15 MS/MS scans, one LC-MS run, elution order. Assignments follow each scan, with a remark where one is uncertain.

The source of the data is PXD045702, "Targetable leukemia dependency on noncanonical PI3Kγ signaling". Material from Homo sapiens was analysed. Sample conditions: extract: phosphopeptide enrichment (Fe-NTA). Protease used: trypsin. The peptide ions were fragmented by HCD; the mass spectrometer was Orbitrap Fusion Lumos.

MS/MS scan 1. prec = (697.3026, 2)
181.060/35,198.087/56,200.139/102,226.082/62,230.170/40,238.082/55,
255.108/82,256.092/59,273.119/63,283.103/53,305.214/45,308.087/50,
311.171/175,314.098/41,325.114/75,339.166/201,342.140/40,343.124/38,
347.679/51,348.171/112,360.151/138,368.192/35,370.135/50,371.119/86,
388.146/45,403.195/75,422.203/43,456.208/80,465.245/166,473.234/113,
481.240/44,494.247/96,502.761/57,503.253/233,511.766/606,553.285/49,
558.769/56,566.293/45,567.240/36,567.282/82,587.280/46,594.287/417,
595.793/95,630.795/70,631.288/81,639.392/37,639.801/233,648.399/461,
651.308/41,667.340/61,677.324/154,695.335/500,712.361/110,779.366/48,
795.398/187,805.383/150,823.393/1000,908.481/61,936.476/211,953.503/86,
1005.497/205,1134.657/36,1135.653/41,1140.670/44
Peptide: (tmtpro)-C(cam)ETQLS(ph)QGS
ID confidence: 99%
Explained intensity: 44%
Annotated peaks: 465.245 [b1+]; 594.287 [b2+]; 695.335 [b3+]; 823.393 [b4+]; 936.476 [b5+]; 273.119 [y3-H2O+]; 360.151 [y4-H3PO4+]; 473.234 [y5-H3PO4+]; 677.324 [b3-H2O+]; 805.383 [b4-H2O+]; 1005.497 [b6-H3PO4+]; 566.293 [a2+]; 667.340 [a3+]; 795.398 [a4+]; 908.481 [a5+]; 305.214 [tag ion]

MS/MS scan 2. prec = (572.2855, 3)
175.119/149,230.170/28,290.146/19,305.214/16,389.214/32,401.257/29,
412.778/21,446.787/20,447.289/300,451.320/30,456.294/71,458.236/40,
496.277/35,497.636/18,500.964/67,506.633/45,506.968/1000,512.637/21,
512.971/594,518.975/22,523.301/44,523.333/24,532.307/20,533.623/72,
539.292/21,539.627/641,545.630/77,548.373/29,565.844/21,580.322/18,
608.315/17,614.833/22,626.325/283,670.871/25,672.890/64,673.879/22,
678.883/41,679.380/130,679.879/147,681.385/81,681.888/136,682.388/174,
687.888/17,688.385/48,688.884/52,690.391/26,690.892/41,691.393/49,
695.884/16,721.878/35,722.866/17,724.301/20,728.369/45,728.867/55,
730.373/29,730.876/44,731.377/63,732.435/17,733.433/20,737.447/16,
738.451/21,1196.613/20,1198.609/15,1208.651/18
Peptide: (tmtpro)-SK(tmtpro)S(ph)PAS(ph)VDR
ID confidence: 95%
Explained intensity: 30%
Annotated peaks: 175.119 [y1+]; 290.146 [y2+]; 389.214 [y3+]; 724.301 [y6+]; 412.778 [b2++]; 496.277 [b3++]; 580.322 [b5++]; 458.236 [y4-H3PO4+]; 626.325 [y6-H3PO4+]; 447.289 [b3-H3PO4++]; 614.833 [b6-H3PO4++]; 721.878 [b8-H3PO4++]; 539.627 [p-H3PO4+++]; 305.214 [tag ion]

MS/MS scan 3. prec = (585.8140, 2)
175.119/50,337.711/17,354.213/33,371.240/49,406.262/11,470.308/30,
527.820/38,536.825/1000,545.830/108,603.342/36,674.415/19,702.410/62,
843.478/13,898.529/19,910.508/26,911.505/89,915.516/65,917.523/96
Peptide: (tmtpro)-TQS(ph)VPVR
ID confidence: 98%
Explained intensity: 73%
Annotated peaks: 175.119 [y1+]; 371.240 [y3+]; 470.308 [y4+]; 406.262 [b1+]; 354.213 [y3-NH3+]; 603.342 [b3-H3PO4+]; 702.410 [b4-H3PO4+]; 898.529 [b6-H3PO4+]; 536.825 [p-H3PO4++]

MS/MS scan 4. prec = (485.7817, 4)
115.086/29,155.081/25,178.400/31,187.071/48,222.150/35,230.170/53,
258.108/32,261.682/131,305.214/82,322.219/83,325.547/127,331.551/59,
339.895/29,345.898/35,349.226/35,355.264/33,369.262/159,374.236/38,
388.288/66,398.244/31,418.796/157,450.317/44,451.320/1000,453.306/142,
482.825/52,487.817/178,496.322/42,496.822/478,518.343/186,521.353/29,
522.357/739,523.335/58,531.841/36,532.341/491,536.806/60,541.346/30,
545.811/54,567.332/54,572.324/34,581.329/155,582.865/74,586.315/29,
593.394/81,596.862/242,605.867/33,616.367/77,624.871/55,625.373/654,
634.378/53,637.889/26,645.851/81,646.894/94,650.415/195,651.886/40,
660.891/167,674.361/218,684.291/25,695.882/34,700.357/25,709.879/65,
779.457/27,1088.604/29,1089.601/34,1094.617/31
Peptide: (tmtpro)-K(tmtpro)VS(ph)SAEGAAK(tmtpro)
ID confidence: 90%
Could also be: (tmtpro)-K(tmtpro)VSS(ph)AEGAAK(tmtpro) (prob. 10%)
Same sequence; the site is what is uncertain.
Explained intensity: 73%
Annotated peaks under the best match: 451.320 [y1+]; 522.357 [y2+]; 261.682 [y2++]; 593.394 [y3+]; 650.415 [y4+]; 779.457 [y5+]; 369.262 [b1++]; 418.796 [b2++]; 545.811 [b4++]; 581.329 [b5++]; 645.851 [b6++]; 674.361 [b7++]; 709.879 [b8++]; 453.306 [b3-H3PO4++]; 496.822 [b4-H3PO4++]; 536.806 [b4-H2O++]; 532.341 [b5-H3PO4++]; 572.324 [b5-H2O++]; 596.862 [b6-H3PO4++]; 625.373 [b7-H3PO4++]; 660.891 [b8-H3PO4++]; 187.071 [int(EG)]; 258.108 [int(AEG)]; 305.214 [tag ion]

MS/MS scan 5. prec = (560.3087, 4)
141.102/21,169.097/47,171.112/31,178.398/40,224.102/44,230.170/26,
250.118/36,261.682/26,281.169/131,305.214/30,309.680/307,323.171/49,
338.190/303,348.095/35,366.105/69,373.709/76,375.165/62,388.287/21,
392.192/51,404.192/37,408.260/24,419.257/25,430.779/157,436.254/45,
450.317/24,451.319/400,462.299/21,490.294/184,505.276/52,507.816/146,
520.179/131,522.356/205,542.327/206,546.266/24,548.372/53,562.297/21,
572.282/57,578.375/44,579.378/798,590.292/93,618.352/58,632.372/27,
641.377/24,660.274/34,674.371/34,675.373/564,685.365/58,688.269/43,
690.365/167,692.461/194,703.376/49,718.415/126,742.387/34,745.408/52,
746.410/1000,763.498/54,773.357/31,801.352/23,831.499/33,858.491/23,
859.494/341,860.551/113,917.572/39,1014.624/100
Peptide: (tmtpro)-GGAAGGALPTS(ph)PGPALGAK(tmtpro)
ID confidence: 95%
Explained intensity: 74%
Annotated peaks: 451.319 [y1+]; 522.356 [y2+]; 261.682 [y2++]; 579.378 [y3+]; 692.461 [y4+]; 763.498 [y5+]; 860.551 [y6+]; 430.779 [y6++]; 917.572 [y7+]; 1014.624 [y8+]; 507.816 [y8++]; 690.365 [y11++]; 419.257 [b2+]; 490.294 [b3+]; 618.352 [b5+]; 675.373 [b6+]; 746.410 [b7+]; 859.494 [b8+]; 542.327 [y9-H3PO4++]; 641.377 [y11-H3PO4++]; 462.299 [a3+]; 718.415 [a7+]; 831.499 [a8+]; 141.102 [int(PA-CO)]; 169.097 [int(PA)]; 171.112 [int(LG)]; 323.171 [int(PGPA)]; 348.095 [int(PTS(ph)-H2O)]; 366.105 [int(PTS(ph))]; 436.254 [int(PGPAL)]; 520.179 [int(PTS(ph)PG)]; 305.214 [tag ion]

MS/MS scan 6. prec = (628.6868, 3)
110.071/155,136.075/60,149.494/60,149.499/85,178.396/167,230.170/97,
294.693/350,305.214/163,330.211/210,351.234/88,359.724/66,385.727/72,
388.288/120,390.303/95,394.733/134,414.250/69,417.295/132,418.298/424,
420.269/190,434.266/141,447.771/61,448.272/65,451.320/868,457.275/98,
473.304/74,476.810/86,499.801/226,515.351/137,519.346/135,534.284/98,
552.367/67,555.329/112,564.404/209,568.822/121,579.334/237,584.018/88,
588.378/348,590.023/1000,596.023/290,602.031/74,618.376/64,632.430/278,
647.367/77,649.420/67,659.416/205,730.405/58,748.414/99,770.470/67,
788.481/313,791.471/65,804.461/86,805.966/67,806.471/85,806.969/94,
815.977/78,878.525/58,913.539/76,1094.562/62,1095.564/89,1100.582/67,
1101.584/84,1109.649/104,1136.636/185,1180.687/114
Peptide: (tmtpro)-LTISS(ph)PLEAHK(tmtpro)
ID confidence: 80%
Could also be: (tmtpro)-LTIS(ph)SPLEAHK(tmtpro) (prob. 15%)
Same sequence; the site is what is uncertain.
Annotated peaks under the best match: 451.320 [y1+]; 588.378 [y2+]; 294.693 [y2++]; 659.416 [y3+]; 330.211 [y3++]; 394.733 [y4++]; 499.801 [y6++]; 418.298 [b1+]; 519.346 [b2+]; 632.430 [b3+]; 385.727 [y4-H2O++]; 788.481 [b5-H3PO4+]; 390.303 [a1+]; 596.023 [p-H3PO4+++]; 110.071 [immonium H]; 305.214 [tag ion]

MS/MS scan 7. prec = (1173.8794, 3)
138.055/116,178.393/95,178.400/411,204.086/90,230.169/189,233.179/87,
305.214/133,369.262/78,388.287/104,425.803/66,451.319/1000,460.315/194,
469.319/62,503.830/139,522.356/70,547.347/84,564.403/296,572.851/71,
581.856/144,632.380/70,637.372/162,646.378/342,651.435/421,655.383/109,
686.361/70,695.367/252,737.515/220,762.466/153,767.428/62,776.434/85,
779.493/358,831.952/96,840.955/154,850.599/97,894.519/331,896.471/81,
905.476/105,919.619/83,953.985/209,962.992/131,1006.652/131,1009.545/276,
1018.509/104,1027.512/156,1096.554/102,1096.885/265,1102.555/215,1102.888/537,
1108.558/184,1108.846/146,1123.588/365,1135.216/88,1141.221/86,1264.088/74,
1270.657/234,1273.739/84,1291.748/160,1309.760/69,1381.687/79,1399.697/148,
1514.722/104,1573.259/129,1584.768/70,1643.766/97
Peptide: (tmtpro)-K(tmtpro)LS(ph)SSSEPY(ph)EEDEFNDDQSIK(tmtpro)
ID confidence: 40%
Could also be: (tmtpro)-K(tmtpro)LSS(ph)SSEPY(ph)EEDEFNDDQSIK(tmtpro) (prob. 25%); (tmtpro)-K(tmtpro)LS(ph)SSS(ph)EPYEEDEFNDDQSIK(tmtpro) (prob. 15%); (tmtpro)-K(tmtpro)LSS(ph)SS(ph)EPYEEDEFNDDQSIK(tmtpro) (prob. 15%)
Same sequence; the site is what is uncertain.
Annotated peaks under the best match: 451.319 [y1+]; 564.403 [y2+]; 651.435 [y3+]; 779.493 [y4+]; 894.519 [y5+]; 1009.545 [y6+]; 1123.588 [y7+]; 1270.657 [y8+]; 1399.697 [y9+]; 1514.722 [y10+]; 1643.766 [y11+]; 737.515 [b1+]; 369.262 [b1++]; 850.599 [b2+]; 425.803 [b2++]; 762.466 [y4-NH3+]; 1381.687 [y9-H2O+]; 919.619 [b3-H3PO4+]; 460.315 [b3-H3PO4++]; 1006.652 [b4-H3PO4+]; 503.830 [b4-H3PO4++]; 547.347 [b5-H3PO4++]; 1309.760 [b7-H3PO4+]; 655.383 [b7-H3PO4++]; 695.367 [b7-H2O++]; 1141.221 [p-H3PO4+++]; 305.214 [tag ion]

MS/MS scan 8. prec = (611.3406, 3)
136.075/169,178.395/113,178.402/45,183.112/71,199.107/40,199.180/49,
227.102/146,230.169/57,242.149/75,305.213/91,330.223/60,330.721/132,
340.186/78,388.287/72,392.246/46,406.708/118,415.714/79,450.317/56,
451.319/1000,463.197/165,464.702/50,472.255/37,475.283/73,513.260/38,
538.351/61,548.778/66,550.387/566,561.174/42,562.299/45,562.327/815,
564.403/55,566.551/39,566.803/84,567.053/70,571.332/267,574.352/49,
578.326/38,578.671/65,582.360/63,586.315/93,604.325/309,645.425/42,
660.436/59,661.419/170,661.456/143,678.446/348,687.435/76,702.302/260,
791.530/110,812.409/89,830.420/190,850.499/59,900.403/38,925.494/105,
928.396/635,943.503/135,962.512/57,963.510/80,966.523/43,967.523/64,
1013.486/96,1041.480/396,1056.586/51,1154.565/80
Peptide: (tmtpro)-ST(ph)EPELIQVK(tmtpro)
ID confidence: 95%
Explained intensity: 56%
Annotated peaks: 451.319 [y1+]; 550.387 [y2+]; 678.446 [y3+]; 791.530 [y4+]; 392.246 [b1+]; 702.302 [b3+]; 928.396 [b5+]; 1041.480 [b6+]; 1154.565 [b7+]; 660.436 [y3-H2O+]; 661.419 [y3-NH3+]; 475.283 [b2-H3PO4+]; 604.325 [b3-H3PO4+]; 830.420 [b5-H3PO4+]; 943.503 [b6-H3PO4+]; 1056.586 [b7-H3PO4+]; 900.403 [a5+]; 1013.486 [a6+]; 199.107 [int(EP-CO)]; 227.102 [int(EP)]; 242.149 [int(IQ)]; 340.186 [int(PEL)]; 305.213 [tag ion]

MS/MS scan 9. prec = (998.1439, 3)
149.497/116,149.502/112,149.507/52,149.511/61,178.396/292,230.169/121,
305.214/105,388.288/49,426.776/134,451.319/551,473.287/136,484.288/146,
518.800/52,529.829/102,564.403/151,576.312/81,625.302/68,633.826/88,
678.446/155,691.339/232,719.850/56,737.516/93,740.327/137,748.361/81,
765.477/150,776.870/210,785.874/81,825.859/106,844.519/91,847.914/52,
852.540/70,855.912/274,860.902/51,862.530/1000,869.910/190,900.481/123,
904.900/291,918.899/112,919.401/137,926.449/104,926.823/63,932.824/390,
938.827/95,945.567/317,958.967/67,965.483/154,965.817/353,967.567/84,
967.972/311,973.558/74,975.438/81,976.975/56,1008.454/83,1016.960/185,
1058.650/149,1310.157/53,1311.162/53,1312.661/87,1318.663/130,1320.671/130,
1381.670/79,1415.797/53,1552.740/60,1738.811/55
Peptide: (tmtpro)-K(tmtpro)DDS(ph)DDDGGGWIT(ph)PSNIK(tmtpro)
ID confidence: 99%
Explained intensity: 65%
Annotated peaks: 451.319 [y1+]; 564.403 [y2+]; 678.446 [y3+]; 765.477 [y4+]; 862.530 [y5+]; 737.516 [b1+]; 852.540 [b2+]; 426.776 [b2++]; 967.567 [b3+]; 484.288 [b3++]; 625.302 [b5++]; 740.327 [b7++]; 825.859 [b10++]; 918.899 [b11++]; 975.438 [b12++]; 844.519 [y5-H2O+]; 945.567 [y6-H3PO4+]; 473.287 [y6-H3PO4++]; 1058.650 [y7-H3PO4+]; 529.829 [y7-H3PO4++]; 1415.797 [y11-H3PO4+]; 518.800 [b4-H3PO4++]; 576.312 [b5-H3PO4++]; 633.826 [b6-H3PO4++]; 1381.670 [b7-H3PO4+]; 691.339 [b7-H3PO4++]; 719.850 [b8-H3PO4++]; 748.361 [b9-H3PO4++]; 1552.740 [b10-H3PO4+]; 776.870 [b10-H3PO4++]; 1738.811 [b11-H3PO4+]; 869.910 [b11-H3PO4++]; 926.449 [b12-H3PO4++]; 1016.960 [b13-H3PO4++]; 965.483 [p-H3PO4+++]; 305.214 [tag ion]; 919.401 [b11++ isotope]; 965.817 [p-H3PO4+++ isotope]

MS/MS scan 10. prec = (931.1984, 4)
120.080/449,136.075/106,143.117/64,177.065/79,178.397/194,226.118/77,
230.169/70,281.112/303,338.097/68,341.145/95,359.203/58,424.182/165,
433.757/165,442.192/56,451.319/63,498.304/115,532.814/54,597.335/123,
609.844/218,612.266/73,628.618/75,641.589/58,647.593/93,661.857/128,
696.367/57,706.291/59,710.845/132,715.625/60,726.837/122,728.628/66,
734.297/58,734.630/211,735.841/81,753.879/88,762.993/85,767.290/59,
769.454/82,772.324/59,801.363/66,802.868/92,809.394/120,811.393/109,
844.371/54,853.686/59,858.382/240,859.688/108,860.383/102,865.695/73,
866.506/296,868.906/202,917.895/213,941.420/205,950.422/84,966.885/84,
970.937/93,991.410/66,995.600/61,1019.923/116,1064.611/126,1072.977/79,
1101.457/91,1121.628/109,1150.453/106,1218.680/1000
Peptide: (tmtpro)-TS(ph)SDSALHTSVMNPSPQDTYPGPTPPSILPSR
ID confidence: 25%
Could also be: (tmtpro)-TSS(ph)DSALHTSVMNPSPQDTYPGPTPPSILPSR (prob. 20%); (tmtpro)-TSSDS(ph)ALHTSVMNPSPQDTYPGPTPPSILPSR (prob. 20%); (tmtpro)-T(ph)SSDSALHTSVMNPSPQDTYPGPTPPSILPSR (prob. 15%)
Same sequence; the site is what is uncertain.
Annotated peaks under the best match: 359.203 [y3+]; 769.454 [y7+]; 866.506 [y8+]; 433.757 [y8++]; 1064.611 [y10+]; 1121.628 [y11+]; 1218.680 [y12+]; 609.844 [y12++]; 735.841 [b11++]; 801.363 [b12++]; 858.382 [b13++]; 950.422 [b15++]; 726.837 [b11-H2O++]; 809.394 [b13-H3PO4++]; 941.420 [b15-H2O++]; 341.145 [int(PQD)]; 442.192 [int(PQDT)]; 136.075 [immonium Y]

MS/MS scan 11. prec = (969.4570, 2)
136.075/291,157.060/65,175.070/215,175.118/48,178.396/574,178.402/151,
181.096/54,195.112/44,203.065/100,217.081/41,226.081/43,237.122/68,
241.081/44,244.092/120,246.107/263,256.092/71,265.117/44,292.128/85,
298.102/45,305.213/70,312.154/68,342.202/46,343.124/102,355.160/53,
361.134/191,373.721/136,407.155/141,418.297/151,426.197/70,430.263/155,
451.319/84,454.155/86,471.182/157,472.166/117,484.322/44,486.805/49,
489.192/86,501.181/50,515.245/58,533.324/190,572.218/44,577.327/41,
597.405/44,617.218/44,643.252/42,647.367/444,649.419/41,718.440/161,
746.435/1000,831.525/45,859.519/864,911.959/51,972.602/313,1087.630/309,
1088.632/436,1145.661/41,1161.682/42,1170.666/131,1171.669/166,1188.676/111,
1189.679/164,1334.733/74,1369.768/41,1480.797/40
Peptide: (tmtpro)-LDNVLLDTYQDAS(ph)S
ID confidence: 75%
Could also be: (tmtpro)-LDNVLLDTYQDASS(ph) (prob. 20%)
Same sequence; the site is what is uncertain.
Annotated peaks under the best match: 418.297 [b1+]; 533.324 [b2+]; 647.367 [b3+]; 746.435 [b4+]; 859.519 [b5+]; 972.602 [b6+]; 1087.630 [b7+]; 1188.676 [b8+]; 175.070 [y2-H3PO4+]; 246.107 [y3-H3PO4+]; 361.134 [y4-H3PO4+]; 489.192 [y5-H3PO4+]; 1170.666 [b8-H2O+]; 718.440 [a4+]; 831.525 [a5+]; 217.081 [int(DT)]; 237.122 [int(TY-CO)]; 244.092 [int(QD)]; 265.117 [int(TY)]; 292.128 [int(YQ)]; 342.202 [int(LLD)]; 407.155 [int(YQD)]; 136.075 [immonium Y]; 305.213 [tag ion]; 1171.669 [b8-H2O+ isotope]

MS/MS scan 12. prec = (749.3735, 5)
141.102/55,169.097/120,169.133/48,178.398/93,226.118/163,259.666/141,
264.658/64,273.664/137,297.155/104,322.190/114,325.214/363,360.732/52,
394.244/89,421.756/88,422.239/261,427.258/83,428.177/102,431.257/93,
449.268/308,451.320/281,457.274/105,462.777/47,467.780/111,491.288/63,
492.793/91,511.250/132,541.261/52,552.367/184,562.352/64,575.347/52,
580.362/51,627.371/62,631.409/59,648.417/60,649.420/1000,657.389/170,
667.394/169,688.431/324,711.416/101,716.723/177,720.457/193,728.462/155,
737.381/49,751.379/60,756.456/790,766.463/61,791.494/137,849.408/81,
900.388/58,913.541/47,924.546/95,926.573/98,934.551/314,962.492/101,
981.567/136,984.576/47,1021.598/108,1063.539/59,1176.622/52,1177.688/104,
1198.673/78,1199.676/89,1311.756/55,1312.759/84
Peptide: (tmtpro)-GSPPLPAGPVPS(ph)QDITLS(ph)SEEEAEVAAPTK(tmtpro)
ID confidence: 20%
Could also be: (tmtpro)-GSPPLPAGPVPS(ph)QDITLSS(ph)EEEAEVAAPTK(tmtpro) (prob. 20%); (tmtpro)-GSPPLPAGPVPSQDITLS(ph)S(ph)EEEAEVAAPTK(tmtpro) (prob. 20%); (tmtpro)-GSPPLPAGPVPS(ph)QDIT(ph)LSSEEEAEVAAPTK(tmtpro) (prob. 10%)
Same sequence; the site is what is uncertain.
Annotated peaks under the best match: 451.320 [y1+]; 552.367 [y2+]; 649.420 [y3+]; 325.214 [y3++]; 720.457 [y4+]; 360.732 [y4++]; 791.494 [y5+]; 449.268 [b2+]; 756.456 [b5+]; 924.546 [b7+]; 981.567 [b8+]; 1177.688 [b10+]; 631.409 [y3-H2O+]; 431.257 [b2-H2O+]; 728.462 [a5+]; 141.102 [int(PA-CO)]; 169.097 [int(PA)]; 226.118 [int(PAG)]; 422.239 [int(PAGPV)]

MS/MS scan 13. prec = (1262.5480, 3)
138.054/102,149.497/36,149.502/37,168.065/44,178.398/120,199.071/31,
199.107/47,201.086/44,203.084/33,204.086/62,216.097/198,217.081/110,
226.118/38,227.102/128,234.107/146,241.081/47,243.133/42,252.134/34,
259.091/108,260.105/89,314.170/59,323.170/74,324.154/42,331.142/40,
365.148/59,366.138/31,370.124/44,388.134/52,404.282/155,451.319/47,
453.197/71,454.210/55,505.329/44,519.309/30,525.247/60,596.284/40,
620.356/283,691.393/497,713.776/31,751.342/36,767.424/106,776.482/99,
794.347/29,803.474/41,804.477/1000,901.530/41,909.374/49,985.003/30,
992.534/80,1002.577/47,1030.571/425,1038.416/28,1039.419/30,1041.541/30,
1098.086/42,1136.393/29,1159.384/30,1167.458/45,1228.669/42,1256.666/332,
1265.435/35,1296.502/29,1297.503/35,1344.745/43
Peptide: (tmtpro)-VDTFPQPLAAPQC(cam)HTLLAPEM(ox)EDNEMSC(cam)S(ph)P
ID confidence: 30%
Could also be: (tmtpro)-VDTFPQPLAAPQC(cam)HTLLAPEM(ox)EDNEMS(ph)C(cam)SP (prob. 10%); (tmtpro)-VDTFPQPLAAPQC(cam)HTLLAPEMEDNEM(ox)S(ph)C(cam)SP (prob. 10%)
Same sequence; the site is what is uncertain.
Annotated peaks under the best match: 404.282 [b1+]; 519.309 [b2+]; 620.356 [b3+]; 767.424 [b4+]; 992.534 [b6+]; 1344.745 [b10+]

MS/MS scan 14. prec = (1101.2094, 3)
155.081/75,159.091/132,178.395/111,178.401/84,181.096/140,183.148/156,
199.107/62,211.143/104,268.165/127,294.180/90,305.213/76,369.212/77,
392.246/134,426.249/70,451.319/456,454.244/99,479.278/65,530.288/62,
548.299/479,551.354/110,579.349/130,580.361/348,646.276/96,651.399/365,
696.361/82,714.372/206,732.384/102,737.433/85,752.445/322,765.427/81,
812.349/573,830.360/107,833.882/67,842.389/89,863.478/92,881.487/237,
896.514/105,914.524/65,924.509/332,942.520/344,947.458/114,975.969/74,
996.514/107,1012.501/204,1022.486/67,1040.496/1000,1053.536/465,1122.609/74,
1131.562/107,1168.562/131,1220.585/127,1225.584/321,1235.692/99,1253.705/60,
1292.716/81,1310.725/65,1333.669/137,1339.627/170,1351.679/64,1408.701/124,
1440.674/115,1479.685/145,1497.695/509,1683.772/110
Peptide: (tmtpro)-SSS(ph)PSPLPTLGPLWGTNGDGDETAEK(tmtpro)
ID confidence: 95%
Explained intensity: 84%
Annotated peaks: 451.319 [y1+]; 580.361 [y2+]; 651.399 [y3+]; 752.445 [y4+]; 881.487 [y5+]; 996.514 [y6+]; 1053.536 [y7+]; 1168.562 [y8+]; 1225.584 [y9+]; 1339.627 [y10+]; 1440.674 [y11+]; 1497.695 [y12+]; 1683.772 [y13+]; 842.389 [y13++]; 947.458 [y15++]; 975.969 [y16++]; 1131.562 [y19++]; 392.246 [b1+]; 479.278 [b2+]; 646.276 [b3+]; 830.360 [b5+]; 1040.496 [b7+]; 1351.679 [b10+]; 1408.701 [b11+]; 863.478 [y5-H2O+]; 1479.685 [y12-H2O+]; 833.882 [y13-NH3++]; 548.299 [b3-H3PO4+]; 732.384 [b5-H3PO4+]; 812.349 [b5-H2O+]; 942.520 [b7-H3PO4+]; 1022.486 [b7-H2O+]; 1220.585 [b9-H2O+]; 1253.705 [b10-H3PO4+]; 1333.669 [b10-H2O+]; 1310.725 [b11-H3PO4+]; 1012.501 [a7+]; 155.081 [int(GP)]; 181.096 [int(PT-H2O)]; 183.148 [int(PL-CO)]; 199.107 [int(PT)]; 211.143 [int(PL)]; 268.165 [int(LGP)]; 369.212 [int(PTLG)]; 454.244 [int(GPLW)]; 579.349 [int(PLPTLG)]; 159.091 [immonium W]; 305.213 [tag ion]

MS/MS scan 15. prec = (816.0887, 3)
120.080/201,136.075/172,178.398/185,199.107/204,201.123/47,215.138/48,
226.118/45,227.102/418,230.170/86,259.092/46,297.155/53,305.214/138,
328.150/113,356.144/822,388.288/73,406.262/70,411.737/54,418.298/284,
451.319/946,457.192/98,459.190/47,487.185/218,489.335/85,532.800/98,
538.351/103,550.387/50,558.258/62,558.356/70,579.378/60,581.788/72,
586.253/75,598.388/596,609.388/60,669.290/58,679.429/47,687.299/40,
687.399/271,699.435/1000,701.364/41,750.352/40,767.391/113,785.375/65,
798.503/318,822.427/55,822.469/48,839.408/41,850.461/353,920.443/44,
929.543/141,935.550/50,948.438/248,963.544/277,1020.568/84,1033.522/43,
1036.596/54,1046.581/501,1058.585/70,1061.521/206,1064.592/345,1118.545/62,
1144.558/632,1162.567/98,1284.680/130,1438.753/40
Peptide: (tmtpro)-LAS(ph)EYLTPEEMVTFK(tmtpro)
ID confidence: 99%
Explained intensity: 79%
Annotated peaks: 451.319 [y1+]; 598.388 [y2+]; 699.435 [y3+]; 798.503 [y4+]; 929.543 [y5+]; 1058.585 [y6+]; 1284.680 [y8+]; 418.298 [b1+]; 489.335 [b2+]; 785.375 [b4+]; 948.438 [b5+]; 1061.521 [b6+]; 1162.567 [b7+]; 558.356 [b3-H3PO4+]; 687.399 [b4-H3PO4+]; 850.461 [b5-H3PO4+]; 963.544 [b6-H3PO4+]; 1064.592 [b7-H3PO4+]; 1144.558 [b7-H2O+]; 920.443 [a5+]; 1033.522 [a6+]; 199.107 [int(TP)]; 201.123 [int(VT)]; 215.138 [int(LT)]; 227.102 [int(PE)]; 259.092 [int(EE)]; 328.150 [int(TPE)]; 356.144 [int(PEE)]; 457.192 [int(TPEE)]; 487.185 [int(PEEM)]; 586.253 [int(PEEMV)]; 687.299 [int(PEEMVT)]; 120.080 [immonium F]; 136.075 [immonium Y]; 305.214 [tag ion]